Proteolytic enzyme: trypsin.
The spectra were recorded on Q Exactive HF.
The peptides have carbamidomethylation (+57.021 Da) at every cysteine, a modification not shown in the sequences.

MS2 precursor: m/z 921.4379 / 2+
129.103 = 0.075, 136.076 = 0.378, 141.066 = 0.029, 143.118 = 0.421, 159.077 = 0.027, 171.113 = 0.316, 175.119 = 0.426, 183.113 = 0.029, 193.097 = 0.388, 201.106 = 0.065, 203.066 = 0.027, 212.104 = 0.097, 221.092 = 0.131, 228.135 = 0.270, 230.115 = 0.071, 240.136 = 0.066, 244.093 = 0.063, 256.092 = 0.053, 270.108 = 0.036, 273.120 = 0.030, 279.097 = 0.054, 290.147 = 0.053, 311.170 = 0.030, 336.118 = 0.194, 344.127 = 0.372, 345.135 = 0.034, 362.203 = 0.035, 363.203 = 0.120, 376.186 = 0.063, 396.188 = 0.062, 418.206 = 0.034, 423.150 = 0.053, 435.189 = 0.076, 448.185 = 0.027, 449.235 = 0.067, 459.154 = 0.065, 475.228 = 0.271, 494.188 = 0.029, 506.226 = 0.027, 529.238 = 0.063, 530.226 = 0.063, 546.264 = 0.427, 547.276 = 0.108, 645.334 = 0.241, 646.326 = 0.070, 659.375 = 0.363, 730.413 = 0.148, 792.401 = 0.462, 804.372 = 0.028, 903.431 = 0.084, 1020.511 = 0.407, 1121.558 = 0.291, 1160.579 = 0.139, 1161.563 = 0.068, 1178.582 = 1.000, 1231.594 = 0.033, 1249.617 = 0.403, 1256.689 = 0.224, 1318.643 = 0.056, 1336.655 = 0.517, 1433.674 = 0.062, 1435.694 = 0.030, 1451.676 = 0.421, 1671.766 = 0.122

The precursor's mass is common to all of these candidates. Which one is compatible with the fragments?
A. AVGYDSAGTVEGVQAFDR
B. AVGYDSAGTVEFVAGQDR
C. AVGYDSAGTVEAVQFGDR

AVGYDSAGTVEFVAGQDR, labeled B. The b and y ions that match come to 13 for A, 17 for B and 13 for C.

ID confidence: very high, 99%
Peak labels: imm. Y = 136.076, int(SA-H2O) = 141.066, a2 = 143.118, int(SA) = 159.077, b2 = 171.113, y1 = 175.119, int(GY-CO) = 193.097, int(DS) = 203.066, int(AGT-H2O) = 212.104, int(GY) = 221.092, b3 = 228.135, int(AGT) = 230.115, int(QD) = 244.093, y2-NH3 = 273.120, int(YD) = 279.097, y2 = 290.147, int(GYD) = 336.118, int(VEF) = 376.186, y3 = 418.206, int(GYDS) = 423.150, int(VGYD) = 435.189, y4 = 475.228, b5 = 506.226, y5-NH3 = 529.238, y5 = 546.264, y6 = 645.334, y7 = 792.401, b10-H2O = 903.431, y9 = 1020.511, y10 = 1121.558, y11-H2O = 1160.579, y11-NH3 = 1161.563, y11 = 1178.582, y12-H2O = 1231.594, y12 = 1249.617, y13-H2O = 1318.643, y13 = 1336.655, y14-H2O = 1433.674, y14 = 1451.676, y16 = 1671.766